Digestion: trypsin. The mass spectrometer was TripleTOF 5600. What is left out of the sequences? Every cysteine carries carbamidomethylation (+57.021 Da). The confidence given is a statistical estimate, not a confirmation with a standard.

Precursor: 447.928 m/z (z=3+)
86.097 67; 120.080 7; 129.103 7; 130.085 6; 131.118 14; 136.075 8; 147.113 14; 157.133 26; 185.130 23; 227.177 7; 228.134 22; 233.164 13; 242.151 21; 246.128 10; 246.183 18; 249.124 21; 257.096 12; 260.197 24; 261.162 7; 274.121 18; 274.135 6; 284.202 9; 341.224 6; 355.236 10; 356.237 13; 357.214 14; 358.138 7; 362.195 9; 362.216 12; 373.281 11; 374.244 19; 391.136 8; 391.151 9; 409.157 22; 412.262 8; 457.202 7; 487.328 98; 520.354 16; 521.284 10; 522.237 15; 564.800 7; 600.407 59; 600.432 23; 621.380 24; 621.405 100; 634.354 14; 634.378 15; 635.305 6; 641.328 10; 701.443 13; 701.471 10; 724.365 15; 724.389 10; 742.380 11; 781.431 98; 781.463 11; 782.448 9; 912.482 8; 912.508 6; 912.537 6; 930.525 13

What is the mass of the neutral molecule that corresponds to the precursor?
1340.762 Da = 3 × (m/z − 1.00728).

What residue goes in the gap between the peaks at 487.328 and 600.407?
The step is 113.079; leucine or isoleucine (L/I) has residue mass 113.084 and matches it.

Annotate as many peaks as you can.
- 147.113: y1 +K
- 246.183: y2 +V
- 374.244: y3 +Q
- 487.328: y4 +L
- 600.407: y5 +L
- 701.443: y6 +T
- 930.525: y8 +ND
- 185.130: b2 +AL
- 284.202: b3 +V
- 412.262: b4 +Q
- 641.328: b6 +ND
- 742.380: b7 +T
- 129.103: y1-H2O
- 130.085: y1-NH3
- 357.214: y3-NH3
- 912.508: y8-H2O
- 521.284: y9-NH3++
- 724.365: b7-H2O
- 157.133: a2
- 355.236: int LLQ
- 358.138: int QND
- 86.097: Imm-L/I

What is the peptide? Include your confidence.
ALVQNDTLLQVK - almost certain

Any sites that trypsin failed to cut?
There are none.

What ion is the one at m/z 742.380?
The annotation at m/z 742.380 is b7, which stands for the first 7 residues (ALVQNDT), charge 1+.

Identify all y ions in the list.
y1, y2, y3, y4, y5, y6 and y8.

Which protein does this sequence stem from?
Histone H1.10 (H1-10, Q92522), residues 95 to 106.